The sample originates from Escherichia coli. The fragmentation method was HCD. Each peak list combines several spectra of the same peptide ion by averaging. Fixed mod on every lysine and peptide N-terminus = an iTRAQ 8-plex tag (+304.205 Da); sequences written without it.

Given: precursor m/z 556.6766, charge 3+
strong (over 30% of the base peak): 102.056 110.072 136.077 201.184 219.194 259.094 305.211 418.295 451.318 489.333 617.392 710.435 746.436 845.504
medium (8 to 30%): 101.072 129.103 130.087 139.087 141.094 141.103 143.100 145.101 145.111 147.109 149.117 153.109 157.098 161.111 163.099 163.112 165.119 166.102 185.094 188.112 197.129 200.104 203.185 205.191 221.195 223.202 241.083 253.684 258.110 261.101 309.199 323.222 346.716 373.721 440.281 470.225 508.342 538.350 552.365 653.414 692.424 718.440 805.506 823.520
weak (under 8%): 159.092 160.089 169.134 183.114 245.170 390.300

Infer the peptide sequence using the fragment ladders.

Neutral mass 1667.008 Da (precursor m/z 556.6766, 3+).

Start at 19.018 (water plus a proton) and follow the y series from the C-terminus:
y1 451.318: +432.300 = K(+304.21)
y2 552.365: +101.047 = T
y3 653.414: +101.049 = T
y4 710.435: +57.021 = G
y5 823.520: +113.085 = L/I
Whole peptide (MH+) minus the last y ion: 844.50 = a gap, not read here

b ladder as read from the N-terminus, with a proton (1.007) as the base:
b1 418.295: +417.288 = L/I with the terminal +304.21
b2 489.333: +71.038 = A
b3 617.392: +128.059 = Q
b4 746.436: +129.044 = E
b5 845.504: +99.068 = V

Assigned peptide LAQEVLGTTK, theoretical mass 1667.008 Da. The ladders do not distinguish L from I.

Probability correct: 99%
Fragment assignments: b4 (746.436) | y1 (451.318) | b1 (418.295) | b2 (489.333) | b3 (617.392) | imm. E (102.056) | y4 (710.435) | b5 (845.504) | tag ion (305.211) | imm. Q (101.072) | y2 (552.365) | y4-18 (692.424) | a4 (718.440) | y5 (823.520) | y4-18^2 (346.716) | y3 (653.414) | y5-18 (805.506) | a1 (390.300)